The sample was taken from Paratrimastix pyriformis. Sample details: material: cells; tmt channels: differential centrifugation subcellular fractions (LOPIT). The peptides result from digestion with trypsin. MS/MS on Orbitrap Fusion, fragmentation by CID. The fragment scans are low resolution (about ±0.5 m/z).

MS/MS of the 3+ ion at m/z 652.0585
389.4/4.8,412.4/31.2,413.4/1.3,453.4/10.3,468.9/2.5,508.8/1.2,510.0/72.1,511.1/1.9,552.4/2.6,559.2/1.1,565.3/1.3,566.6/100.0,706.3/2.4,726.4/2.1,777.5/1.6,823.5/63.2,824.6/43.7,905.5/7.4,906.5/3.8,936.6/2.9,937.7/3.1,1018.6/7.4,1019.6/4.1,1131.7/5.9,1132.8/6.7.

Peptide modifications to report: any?
Yes. Mods: a TMT 6/10/11-plex tag on the N-terminus.

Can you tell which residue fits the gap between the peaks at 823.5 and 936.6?
gap=113.1; residue=leucine or isoleucine (L/I); residue mass=113.1

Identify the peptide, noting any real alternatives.
[TMT6plex]-VTEFAQLIPPELVIR
Probability: 99%

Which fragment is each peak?
y6 (726.4), y7 (823.5), y7(2+) (412.4), y8 (936.6), y8(2+) (468.9), b4 (706.3), b5 (777.5), b5(2+) (389.4), b6 (905.5), b6(2+) (453.4), b7 (1018.6), b7(2+) (510.0), b8 (1131.7), b8(2+) (566.6), b6 M+1 (906.5), b7 M+1 (1019.6)

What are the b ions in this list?
b4, b5, b6, b7 and b8.

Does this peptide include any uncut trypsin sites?
None were missed.